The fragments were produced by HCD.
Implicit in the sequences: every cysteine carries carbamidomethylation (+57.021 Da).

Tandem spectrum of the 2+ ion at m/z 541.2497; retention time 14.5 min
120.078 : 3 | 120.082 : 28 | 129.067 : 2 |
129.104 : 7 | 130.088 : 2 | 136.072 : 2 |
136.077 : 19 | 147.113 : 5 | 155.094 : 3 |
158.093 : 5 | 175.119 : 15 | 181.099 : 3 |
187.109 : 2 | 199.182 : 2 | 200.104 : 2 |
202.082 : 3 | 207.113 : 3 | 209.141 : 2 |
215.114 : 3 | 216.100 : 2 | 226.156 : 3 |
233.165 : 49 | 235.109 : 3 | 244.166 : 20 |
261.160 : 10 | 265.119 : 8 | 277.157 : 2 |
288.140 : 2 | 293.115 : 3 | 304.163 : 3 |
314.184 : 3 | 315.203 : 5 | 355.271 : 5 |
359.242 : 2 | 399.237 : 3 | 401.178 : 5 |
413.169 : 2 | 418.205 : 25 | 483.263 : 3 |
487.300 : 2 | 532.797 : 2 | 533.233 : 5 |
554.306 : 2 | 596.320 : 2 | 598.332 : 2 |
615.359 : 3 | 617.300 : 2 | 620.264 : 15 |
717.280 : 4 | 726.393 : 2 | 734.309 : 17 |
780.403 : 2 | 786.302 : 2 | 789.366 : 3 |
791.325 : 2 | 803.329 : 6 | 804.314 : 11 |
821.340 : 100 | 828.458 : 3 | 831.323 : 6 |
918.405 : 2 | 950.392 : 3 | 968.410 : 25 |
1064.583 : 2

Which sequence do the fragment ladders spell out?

In neutral form, the 2+ precursor at m/z 541.2497 has a mass of 1080.485 Da.

y ladder from the C-terminus, baseline water + proton = 19.018:
y1 175.119: +156.101 = R
y2 304.163: +129.044 = E
y3 418.205: +114.042 = N
y4 533.233: +115.028 = D
y5 620.264: +87.031 = S
y6 734.309: +114.045 = N
y7 821.340: +87.031 = S
y8 968.410: +147.070 = F
Intact peptide (MH+) less the final y ion: 113.08 = L/I

The matched peptide is LFSNSDNER, calculated mass 1080.484 Da. The steps do not tell L from I, so the letters chosen there are not shown by the ladders.

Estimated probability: 99%
Peak assignments: 120.082 = Imm-F, 158.093 = y1-NH3, 175.119 = y1, 202.082 = int SN, 207.113 = int FS-CO, 233.165 = a2, 235.109 = int FS, 261.160 = b2, 304.163 = y2, 401.178 = y3-NH3, 418.205 = y3, 533.233 = y4, 620.264 = y5, 717.280 = y6-NH3, 734.309 = y6, 803.329 = y7-H2O, 804.314 = y7-NH3, 821.340 = y7, 950.392 = y8-H2O, 968.410 = y8